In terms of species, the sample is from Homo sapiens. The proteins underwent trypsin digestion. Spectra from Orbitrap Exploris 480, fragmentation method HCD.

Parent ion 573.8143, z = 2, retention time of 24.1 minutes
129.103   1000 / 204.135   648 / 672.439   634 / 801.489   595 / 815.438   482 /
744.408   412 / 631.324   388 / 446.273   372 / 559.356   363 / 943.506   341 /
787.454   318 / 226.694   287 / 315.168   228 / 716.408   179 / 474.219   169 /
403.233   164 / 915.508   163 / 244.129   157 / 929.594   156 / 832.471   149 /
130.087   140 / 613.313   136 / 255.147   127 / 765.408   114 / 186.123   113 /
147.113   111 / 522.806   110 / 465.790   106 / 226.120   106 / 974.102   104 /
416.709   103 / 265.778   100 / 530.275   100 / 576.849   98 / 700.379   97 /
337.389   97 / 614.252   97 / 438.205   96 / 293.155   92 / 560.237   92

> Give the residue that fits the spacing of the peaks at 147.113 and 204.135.
The observed gap, 57.022, agrees with the residue mass of glycine (G), 57.021.

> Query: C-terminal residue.
Lysine (K)

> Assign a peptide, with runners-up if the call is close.
REPFTIAQGK
Confidence: 99%

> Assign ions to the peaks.
129.103 y1-H2O+ | 204.135 y2+ | 815.438 b7+ | 744.408 b6+ | 631.324 b5+ | 943.506 b8+ | 787.454 a7+ | 315.168 y3-NH3+ | 716.408 a6+ | 403.233 y4+ | 915.508 a8+ | 130.087 y1-NH3+ | 613.313 b5-H2O+ | 186.123 y2-H2O+ | 147.113 y1+ | 530.275 b4+

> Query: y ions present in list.
y1, y2 and y4.